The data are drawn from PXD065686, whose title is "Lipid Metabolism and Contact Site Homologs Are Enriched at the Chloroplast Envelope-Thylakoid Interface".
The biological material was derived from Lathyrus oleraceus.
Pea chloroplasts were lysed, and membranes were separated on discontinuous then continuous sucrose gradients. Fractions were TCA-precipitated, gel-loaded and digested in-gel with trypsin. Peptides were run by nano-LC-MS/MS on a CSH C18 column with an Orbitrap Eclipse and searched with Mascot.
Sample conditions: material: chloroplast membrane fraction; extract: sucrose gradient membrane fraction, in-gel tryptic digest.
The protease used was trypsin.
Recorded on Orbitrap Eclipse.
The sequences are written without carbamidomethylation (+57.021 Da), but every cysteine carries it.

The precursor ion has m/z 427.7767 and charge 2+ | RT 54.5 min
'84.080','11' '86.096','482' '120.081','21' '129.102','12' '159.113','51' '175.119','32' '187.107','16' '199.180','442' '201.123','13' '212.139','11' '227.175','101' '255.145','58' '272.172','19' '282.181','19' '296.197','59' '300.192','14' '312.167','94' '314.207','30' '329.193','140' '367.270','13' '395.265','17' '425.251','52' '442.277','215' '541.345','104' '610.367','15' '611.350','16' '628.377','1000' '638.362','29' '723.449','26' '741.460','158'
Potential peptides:
1) LLSVLGPR, 99%
PTMs: none | Chemical formula: C39H71N11O10 | Matched intensity: 97% | Cleavages seen: 7 of 7 | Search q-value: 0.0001 | Taxon: Pisum sativum | Observed mass: 853.539 Da | Residues the ladder does not order: none
Peak assignments:
* 628.377 = y_6
* 86.096 = immonium L/I
* 199.180 = a_2
* 442.277 = y_4
* 741.460 = y_7
* 329.193 = y_3
* 541.345 = y_5
* 227.175 = b_2
* 312.167 = y_3-17
* 296.197 = b_3-18
* 255.145 = y_2-17
* 425.251 = y_4-17
* 159.113 = internal SV-28
* 175.119 = y_1
* 314.207 = b_3
* 723.449 = y_7-18
* 272.172 = y_2
* 282.181 = internal LSV-18
* 395.265 = b_4-18
* 187.107 = internal SV
* 611.350 = y_6-17
* 610.367 = y_6-18
* 300.192 = internal LSV
* 201.123 = internal LS